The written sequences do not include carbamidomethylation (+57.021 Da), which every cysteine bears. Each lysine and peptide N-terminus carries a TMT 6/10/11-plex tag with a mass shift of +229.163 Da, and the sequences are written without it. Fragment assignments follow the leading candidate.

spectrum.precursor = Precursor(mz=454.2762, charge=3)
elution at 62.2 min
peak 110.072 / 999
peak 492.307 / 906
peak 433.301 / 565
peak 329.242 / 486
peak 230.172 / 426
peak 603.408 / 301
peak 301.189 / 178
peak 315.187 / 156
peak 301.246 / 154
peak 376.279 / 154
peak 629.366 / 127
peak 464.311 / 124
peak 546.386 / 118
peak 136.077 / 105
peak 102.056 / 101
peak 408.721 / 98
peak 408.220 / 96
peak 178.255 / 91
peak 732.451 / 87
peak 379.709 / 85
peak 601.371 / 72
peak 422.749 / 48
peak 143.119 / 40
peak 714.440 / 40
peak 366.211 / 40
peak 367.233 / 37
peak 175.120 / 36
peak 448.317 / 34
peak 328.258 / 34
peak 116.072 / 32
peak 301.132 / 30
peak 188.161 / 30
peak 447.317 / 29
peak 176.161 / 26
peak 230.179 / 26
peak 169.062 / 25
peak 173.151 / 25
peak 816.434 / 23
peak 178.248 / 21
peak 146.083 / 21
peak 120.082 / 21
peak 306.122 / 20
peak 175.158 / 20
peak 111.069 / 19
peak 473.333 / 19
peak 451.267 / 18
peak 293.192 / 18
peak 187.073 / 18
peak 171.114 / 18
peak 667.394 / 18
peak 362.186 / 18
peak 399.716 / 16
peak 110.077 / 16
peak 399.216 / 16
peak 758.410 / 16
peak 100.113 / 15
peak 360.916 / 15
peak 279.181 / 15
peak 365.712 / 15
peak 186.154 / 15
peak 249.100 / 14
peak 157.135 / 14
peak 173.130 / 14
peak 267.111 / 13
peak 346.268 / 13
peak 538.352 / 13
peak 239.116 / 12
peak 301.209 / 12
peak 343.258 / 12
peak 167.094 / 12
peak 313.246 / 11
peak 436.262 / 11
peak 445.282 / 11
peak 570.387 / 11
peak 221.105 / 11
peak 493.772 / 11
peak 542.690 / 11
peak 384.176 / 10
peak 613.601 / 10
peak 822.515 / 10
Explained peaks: 376.279 y1, 433.301 y2, 546.386 y3, 603.408 y4, 732.451 y5, 329.242 b1, 492.307 b2, 629.366 b3, 315.187 b3^2, 758.410 b4, 379.709 b4^2, 408.220 b5^2, 714.440 y5-H2O, 399.216 b5-H2O^2, 301.246 a1, 464.311 a2, 601.371 a3, 143.119 internal GL-CO, 169.062 internal EG-H2O, 171.114 internal GL, 187.073 internal EG, 239.116 internal HE-CO, 249.100 internal HE-H2O, 267.111 internal HE, 301.132 internal YH, 102.056 imm. E, 110.072 imm. H, 136.077 imm. Y, 230.172 whole tag, 408.721 b5^2 iso1
Leading candidate: VYHEGLGK (prob. 99%)
Molecular formula: C57[13C]8H103N13[15N]2O16; Calculated monoisotopic mass: 1359.7916 Da; Error: +11.1 ppm; Bonds covered: 7 of 7; Protein's organism: Desulfitobacterium hafniense

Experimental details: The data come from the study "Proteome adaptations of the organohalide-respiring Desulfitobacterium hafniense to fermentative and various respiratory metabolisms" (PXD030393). Sampled organism(s): Desulfitobacterium hafniense DCB-2. The sample: strain: DCB-2; material: cells; extract: OFF-Gel peptide fraction; fraction: 09. Enzyme used for proteolysis: trypsin. Spectra were acquired by HCD fragmentation; the instrument was Orbitrap Fusion Lumos.